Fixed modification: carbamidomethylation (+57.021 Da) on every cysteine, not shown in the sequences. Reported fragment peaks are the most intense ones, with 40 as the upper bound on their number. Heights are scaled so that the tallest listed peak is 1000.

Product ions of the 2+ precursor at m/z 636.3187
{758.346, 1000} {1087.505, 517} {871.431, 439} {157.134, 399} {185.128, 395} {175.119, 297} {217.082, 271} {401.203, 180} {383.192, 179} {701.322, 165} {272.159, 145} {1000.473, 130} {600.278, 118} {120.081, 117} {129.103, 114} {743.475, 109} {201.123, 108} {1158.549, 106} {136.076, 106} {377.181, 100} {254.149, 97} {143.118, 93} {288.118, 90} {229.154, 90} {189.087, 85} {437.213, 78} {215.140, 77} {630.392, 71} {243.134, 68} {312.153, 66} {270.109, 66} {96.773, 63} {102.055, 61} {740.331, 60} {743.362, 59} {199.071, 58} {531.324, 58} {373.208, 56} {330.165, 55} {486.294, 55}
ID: LASEIGTYFDR
Posterior probability: 99%
Modifications: none
Chemical formula: C57H86N14O19
Calculated mass: 1270.6194 Da
Explained intensity: 86%
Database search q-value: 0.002
Measured neutral mass: 1270.623 Da
Cleavage: one end was not made by the enzyme
Order taken from the database: F9-D10
Assigned peaks: 758.35 is y6+, 1087.51 is y9+, 871.43 is y7+, 157.13 is a2+, 185.13 is b2+, 175.12 is y1+, 217.08 is internal-SE, 401.20 is b4+, 383.19 is b4-H2O+, 701.32 is y5+, 272.16 is b3+, 1000.47 is y8+, 600.28 is y4+, 120.08 is imm F, 1158.55 is y10+, 136.08 is imm Y, 254.15 is b3-H2O+, 288.12 is internal-ASE, 189.09 is internal-SE-CO, 437.21 is y3+, 215.14 is internal-EI-CO, 243.13 is internal-EI, 312.15 is internal-SEI-H2O, 270.11 is internal-ASE-H2O, 102.06 is imm E, 740.33 is y6-H2O+, 199.07 is internal-SE-H2O, 373.21 is a4+, 330.17 is internal-SEI

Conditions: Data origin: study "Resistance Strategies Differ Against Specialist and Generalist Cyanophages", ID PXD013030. Recorded for this sample: organism: Synechococcus; treatment: cyanophage infection. Enzyme used for proteolysis: trypsin. Measured on Q Exactive (HCD).